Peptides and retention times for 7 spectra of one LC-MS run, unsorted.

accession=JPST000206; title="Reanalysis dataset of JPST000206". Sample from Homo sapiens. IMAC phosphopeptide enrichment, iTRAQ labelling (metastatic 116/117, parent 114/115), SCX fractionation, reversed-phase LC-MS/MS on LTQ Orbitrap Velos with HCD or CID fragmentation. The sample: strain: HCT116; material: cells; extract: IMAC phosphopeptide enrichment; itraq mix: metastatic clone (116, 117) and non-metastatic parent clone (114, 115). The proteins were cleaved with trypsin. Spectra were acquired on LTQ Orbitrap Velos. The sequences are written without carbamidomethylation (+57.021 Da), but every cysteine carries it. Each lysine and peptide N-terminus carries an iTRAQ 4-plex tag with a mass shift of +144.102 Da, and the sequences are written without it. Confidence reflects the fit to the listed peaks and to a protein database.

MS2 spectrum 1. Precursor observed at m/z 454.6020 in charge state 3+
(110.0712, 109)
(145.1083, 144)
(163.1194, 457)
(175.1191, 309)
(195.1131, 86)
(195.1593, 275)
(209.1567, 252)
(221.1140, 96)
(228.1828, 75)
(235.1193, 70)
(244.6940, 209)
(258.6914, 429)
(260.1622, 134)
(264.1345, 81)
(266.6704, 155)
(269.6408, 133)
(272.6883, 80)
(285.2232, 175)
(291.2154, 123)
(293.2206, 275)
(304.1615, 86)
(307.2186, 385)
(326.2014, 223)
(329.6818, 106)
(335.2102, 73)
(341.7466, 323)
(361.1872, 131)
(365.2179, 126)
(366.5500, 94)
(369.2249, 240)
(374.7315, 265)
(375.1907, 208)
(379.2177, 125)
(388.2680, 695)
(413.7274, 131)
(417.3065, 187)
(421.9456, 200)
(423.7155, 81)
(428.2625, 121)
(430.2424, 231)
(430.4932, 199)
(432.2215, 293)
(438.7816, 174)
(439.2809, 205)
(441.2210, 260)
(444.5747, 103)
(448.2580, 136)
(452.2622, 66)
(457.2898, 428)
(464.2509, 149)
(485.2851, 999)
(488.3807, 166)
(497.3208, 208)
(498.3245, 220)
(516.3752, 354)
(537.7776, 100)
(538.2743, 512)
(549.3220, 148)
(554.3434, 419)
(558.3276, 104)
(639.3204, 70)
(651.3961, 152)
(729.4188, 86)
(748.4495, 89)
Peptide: KVPPPS(+79.97)PK
Est. probability: 0.99
Identified fragments: 145.1083 = intact tag; 209.1567 = b1++; 258.6914 = b2++; 291.2154 = y1; 307.2186 = b3++; 326.2014 = y5-H3PO4++; 374.7315 = y6-H3PO4++; 375.1907 = y5++; 388.2680 = y2; 417.3065 = b1; 421.9456 = parent-H3PO4+++; 423.7155 = y6++; 438.7816 = b6-H3PO4++; 457.2898 = y3-H3PO4; 488.3807 = a2; 516.3752 = b2; 554.3434 = y4-H3PO4; 651.3961 = y5-H3PO4; 748.4495 = y6-H3PO4
RT: 11.7 min

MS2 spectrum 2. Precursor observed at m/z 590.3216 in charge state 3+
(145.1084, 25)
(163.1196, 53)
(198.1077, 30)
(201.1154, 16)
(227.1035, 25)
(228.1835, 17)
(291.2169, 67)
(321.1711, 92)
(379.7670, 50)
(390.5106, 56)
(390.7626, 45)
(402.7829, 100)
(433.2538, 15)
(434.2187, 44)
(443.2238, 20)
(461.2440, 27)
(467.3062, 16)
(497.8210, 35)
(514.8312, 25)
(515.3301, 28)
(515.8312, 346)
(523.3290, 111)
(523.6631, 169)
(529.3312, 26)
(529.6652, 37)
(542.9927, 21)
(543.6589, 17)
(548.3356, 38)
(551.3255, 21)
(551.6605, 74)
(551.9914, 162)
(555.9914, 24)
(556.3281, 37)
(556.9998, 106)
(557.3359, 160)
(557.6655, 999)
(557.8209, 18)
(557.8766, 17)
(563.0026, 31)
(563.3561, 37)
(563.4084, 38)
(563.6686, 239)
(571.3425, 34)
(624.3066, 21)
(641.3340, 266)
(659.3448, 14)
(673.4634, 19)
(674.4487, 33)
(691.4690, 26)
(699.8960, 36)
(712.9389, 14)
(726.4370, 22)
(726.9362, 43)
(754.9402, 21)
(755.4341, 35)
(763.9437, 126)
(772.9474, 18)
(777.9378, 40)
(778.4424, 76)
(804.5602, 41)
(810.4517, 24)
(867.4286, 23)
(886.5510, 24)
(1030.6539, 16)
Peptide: RCPT(+79.97)PEIQKK
Est. probability: 0.99
Identified fragments: 145.1084 = intact tag; 227.1035 = internal PE; 291.2169 = y1; 321.1711 = b4-H3PO4++; 402.7829 = y4++; 433.2538 = a2; 434.2187 = b6-H3PO4++; 461.2440 = b2; 467.3062 = y5++; 515.8312 = y6++; 557.6655 = parent-H3PO4+++; 563.4084 = y2; 641.3340 = b4-H3PO4; 673.4634 = y3-H2O; 674.4487 = y3-NH3; 691.4690 = y3; 804.5602 = y4; 867.4286 = b6-H3PO4; 1030.6539 = y6
RT: 17.4 min

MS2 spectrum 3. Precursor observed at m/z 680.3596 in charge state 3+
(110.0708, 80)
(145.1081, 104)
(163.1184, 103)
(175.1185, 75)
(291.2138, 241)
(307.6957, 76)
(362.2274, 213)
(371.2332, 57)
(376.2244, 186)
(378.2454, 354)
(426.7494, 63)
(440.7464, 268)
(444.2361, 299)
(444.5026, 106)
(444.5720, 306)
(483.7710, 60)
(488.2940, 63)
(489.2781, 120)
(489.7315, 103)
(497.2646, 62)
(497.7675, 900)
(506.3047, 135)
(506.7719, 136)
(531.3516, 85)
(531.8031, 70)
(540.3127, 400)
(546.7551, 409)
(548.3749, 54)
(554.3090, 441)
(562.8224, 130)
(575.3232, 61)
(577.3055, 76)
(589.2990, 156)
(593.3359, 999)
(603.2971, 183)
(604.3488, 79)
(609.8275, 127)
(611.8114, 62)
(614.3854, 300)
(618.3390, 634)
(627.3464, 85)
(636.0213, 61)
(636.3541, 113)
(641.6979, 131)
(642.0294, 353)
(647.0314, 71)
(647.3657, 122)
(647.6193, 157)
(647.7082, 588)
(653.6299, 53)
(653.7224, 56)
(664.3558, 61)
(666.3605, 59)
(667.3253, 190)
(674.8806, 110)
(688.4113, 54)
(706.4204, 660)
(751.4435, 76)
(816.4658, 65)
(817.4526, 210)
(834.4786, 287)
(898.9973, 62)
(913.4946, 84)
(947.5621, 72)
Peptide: KNT(+79.97)HENIQLSQSK
Est. probability: 0.99
Identified fragments: 110.0708 = Imm-H; 145.1081 = intact tag; 291.2138 = y1; 307.6957 = b3-H3PO4++; 376.2244 = b4-H3PO4++; 378.2454 = y2; 440.7464 = b5-H3PO4++; 488.2940 = y3-H2O; 489.2781 = y3-NH3; 489.7315 = b5++; 497.7675 = b6-H3PO4++; 506.3047 = y3; 531.3516 = b2; 546.7551 = b6++; 554.3090 = b7-H3PO4++; 575.3232 = y4-H2O; 593.3359 = y4; 603.2971 = b7++; 614.3854 = b3-H3PO4; 618.3390 = b8-H3PO4++; 664.3558 = y10++; 667.3253 = b8++; 674.8806 = b9-H3PO4++; 688.4113 = y5-H2O; 706.4204 = y5; 751.4435 = b4-H3PO4; 816.4658 = y6-H2O; 817.4526 = y6-NH3; 834.4786 = y6; 947.5621 = y7
RT: 21.6 min

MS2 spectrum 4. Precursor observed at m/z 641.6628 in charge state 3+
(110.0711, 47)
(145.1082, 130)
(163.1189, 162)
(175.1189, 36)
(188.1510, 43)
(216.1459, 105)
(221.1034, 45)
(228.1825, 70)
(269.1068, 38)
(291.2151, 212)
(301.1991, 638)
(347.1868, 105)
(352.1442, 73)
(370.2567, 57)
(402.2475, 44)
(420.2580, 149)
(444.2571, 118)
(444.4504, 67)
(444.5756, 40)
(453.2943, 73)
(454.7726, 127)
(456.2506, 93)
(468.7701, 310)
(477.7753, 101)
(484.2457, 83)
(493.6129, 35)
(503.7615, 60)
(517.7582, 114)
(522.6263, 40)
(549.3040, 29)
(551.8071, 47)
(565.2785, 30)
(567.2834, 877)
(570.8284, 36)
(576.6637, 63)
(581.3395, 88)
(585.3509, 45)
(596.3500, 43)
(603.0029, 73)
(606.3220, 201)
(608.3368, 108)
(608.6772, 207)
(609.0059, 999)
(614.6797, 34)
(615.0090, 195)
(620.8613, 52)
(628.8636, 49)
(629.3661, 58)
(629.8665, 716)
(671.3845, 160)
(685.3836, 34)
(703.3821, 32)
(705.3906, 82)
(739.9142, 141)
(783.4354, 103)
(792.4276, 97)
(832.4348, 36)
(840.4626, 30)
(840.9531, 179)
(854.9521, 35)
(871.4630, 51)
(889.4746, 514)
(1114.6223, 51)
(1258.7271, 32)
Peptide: AMHT(+79.97)PKPSVGEEK
Est. probability: 0.99
Identified fragments: 110.0711 = Imm-H; 145.1082 = intact tag; 188.1510 = a1; 216.1459 = b1; 269.1068 = internal MH; 291.2151 = y1; 347.1868 = b2; 370.2567 = internal PK; 402.2475 = y2-H2O; 420.2580 = y2; 456.2506 = a3; 468.7701 = b6-H3PO4++; 484.2457 = b3; 517.7582 = b6++; 549.3040 = y3; 567.2834 = b4-H3PO4; 581.3395 = y8++; 606.3220 = y4; 609.0059 = parent-H3PO4+++; 620.8613 = y9-H2O++; 629.8665 = y9++; 671.3845 = y10-H3PO4++; 703.3821 = b11-H3PO4++; 705.3906 = y5; 739.9142 = y11-H3PO4++; 792.4276 = y6; 871.4630 = y7-H2O; 889.4746 = y7; 1258.7271 = y9
RT: 23.9 min

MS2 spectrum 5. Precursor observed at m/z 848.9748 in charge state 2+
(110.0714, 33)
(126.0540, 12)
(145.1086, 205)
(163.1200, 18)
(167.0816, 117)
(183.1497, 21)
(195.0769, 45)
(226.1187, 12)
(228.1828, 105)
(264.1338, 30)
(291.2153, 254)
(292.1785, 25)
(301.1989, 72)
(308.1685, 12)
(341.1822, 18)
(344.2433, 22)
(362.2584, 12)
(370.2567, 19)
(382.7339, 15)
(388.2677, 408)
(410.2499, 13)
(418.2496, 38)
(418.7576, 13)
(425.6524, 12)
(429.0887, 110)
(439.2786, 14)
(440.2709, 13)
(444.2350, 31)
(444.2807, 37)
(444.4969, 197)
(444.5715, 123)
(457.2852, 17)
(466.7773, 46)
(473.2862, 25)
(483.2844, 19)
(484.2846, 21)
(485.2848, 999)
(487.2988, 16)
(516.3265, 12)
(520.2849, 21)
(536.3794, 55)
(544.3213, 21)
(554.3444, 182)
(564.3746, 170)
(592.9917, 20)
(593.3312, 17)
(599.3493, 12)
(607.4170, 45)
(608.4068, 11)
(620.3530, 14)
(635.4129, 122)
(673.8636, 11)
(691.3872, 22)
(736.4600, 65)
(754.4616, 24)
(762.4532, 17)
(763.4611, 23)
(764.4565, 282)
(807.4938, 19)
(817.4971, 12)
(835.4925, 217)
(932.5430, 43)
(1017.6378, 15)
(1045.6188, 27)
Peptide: FKAEAPLPS(+79.97)PK
Est. probability: 0.99
Identified fragments: 145.1086 = intact tag; 291.2153 = y1; 292.1785 = b1; 344.2433 = internal KA; 370.2567 = y2-H2O; 388.2677 = y2; 418.2496 = b5++; 418.7576 = b5++ M+1; 457.2852 = y3-H3PO4; 466.7773 = b6++; 473.2862 = internal KAE; 536.3794 = a2; 544.3213 = internal KAEA; 554.3444 = y4-H3PO4; 564.3746 = b2; 607.4170 = a3; 635.4129 = b3; 736.4600 = a4; 764.4565 = b4; 807.4938 = a5; 835.4925 = b5; 932.5430 = b6
RT: 58.5 min

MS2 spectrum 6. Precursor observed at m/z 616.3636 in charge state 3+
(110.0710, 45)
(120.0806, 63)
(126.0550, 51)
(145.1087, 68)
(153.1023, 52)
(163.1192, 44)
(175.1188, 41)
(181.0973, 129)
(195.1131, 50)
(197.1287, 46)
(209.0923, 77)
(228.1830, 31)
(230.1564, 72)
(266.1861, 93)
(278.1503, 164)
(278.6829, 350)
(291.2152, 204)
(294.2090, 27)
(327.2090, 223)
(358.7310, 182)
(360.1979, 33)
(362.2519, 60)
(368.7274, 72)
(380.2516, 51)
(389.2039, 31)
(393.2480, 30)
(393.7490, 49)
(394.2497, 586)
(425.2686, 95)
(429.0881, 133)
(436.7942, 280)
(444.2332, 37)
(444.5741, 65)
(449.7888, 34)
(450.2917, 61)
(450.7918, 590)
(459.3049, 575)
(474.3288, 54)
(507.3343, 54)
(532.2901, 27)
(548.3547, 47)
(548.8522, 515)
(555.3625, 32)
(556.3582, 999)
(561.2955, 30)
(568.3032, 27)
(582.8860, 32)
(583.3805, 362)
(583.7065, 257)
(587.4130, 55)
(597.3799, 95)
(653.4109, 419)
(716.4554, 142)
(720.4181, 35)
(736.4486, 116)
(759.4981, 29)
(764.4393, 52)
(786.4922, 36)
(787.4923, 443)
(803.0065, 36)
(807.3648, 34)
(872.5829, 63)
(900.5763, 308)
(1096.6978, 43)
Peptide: GKLEAIIT(+79.97)PPPAK
Est. probability: 0.99
Identified fragments: 145.1087 = intact tag; 195.1131 = internal PP; 230.1564 = y3++; 278.6829 = y4++; 291.2152 = y1; 294.2090 = b3++; 327.2090 = y5++; 358.7310 = b4++; 362.2519 = y2; 368.7274 = y6-H3PO4++; 394.2497 = b5++; 425.2686 = y7-H3PO4++; 450.7918 = b6++; 459.3049 = y3; 474.3288 = b2; 507.3343 = b7++; 548.8522 = b8-H3PO4++; 556.3582 = y4; 583.7065 = parent-H3PO4+++; 587.4130 = b3; 597.3799 = b9-H3PO4++; 653.4109 = y5; 716.4554 = b4; 736.4486 = y6-H3PO4; 759.4981 = a5; 787.4923 = b5; 872.5829 = a6; 900.5763 = b6; 1096.6978 = b8-H3PO4
RT: 67.4 min

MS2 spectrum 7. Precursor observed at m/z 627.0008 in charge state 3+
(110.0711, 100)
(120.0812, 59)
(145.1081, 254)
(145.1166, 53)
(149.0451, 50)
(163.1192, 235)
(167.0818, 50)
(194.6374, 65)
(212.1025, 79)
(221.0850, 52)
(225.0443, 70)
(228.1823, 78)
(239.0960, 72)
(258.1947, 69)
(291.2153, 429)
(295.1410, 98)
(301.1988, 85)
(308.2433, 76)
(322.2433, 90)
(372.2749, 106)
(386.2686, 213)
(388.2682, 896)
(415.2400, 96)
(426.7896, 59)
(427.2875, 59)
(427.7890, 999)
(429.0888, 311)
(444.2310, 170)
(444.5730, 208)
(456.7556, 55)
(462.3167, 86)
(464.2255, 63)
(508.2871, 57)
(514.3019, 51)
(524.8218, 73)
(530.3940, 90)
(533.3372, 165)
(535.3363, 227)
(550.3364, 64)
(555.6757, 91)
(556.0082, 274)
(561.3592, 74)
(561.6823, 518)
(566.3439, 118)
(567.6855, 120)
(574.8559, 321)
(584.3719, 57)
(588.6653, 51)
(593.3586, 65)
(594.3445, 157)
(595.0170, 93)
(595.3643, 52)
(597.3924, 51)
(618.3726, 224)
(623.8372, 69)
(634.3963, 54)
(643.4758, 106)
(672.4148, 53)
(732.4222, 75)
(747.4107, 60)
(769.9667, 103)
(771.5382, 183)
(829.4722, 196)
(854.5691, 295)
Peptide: IKLQT(+79.97)PNT(+79.97)FPK
Est. probability: 0.99
Identified fragments: 120.0812 = Imm-F; 145.1081 = intact tag; 194.6374 = y2++; 212.1025 = internal PN; 258.1947 = b1; 291.2153 = y1; 322.2433 = b3++; 386.2686 = b4++; 388.2682 = y2; 415.2400 = y6-H3PO4++; 427.7890 = b5-H3PO4++; 464.2255 = y6++; 530.3940 = b2; 533.3372 = b7-H3PO4++; 535.3363 = y3; 594.3445 = parent-H3PO4+++; 618.3726 = y4-H3PO4; 623.8372 = b8-H3PO4++; 643.4758 = b3; 732.4222 = y5-H3PO4; 771.5382 = b4; 829.4722 = y6-H3PO4; 854.5691 = b5-H3PO4
RT: 69.8 min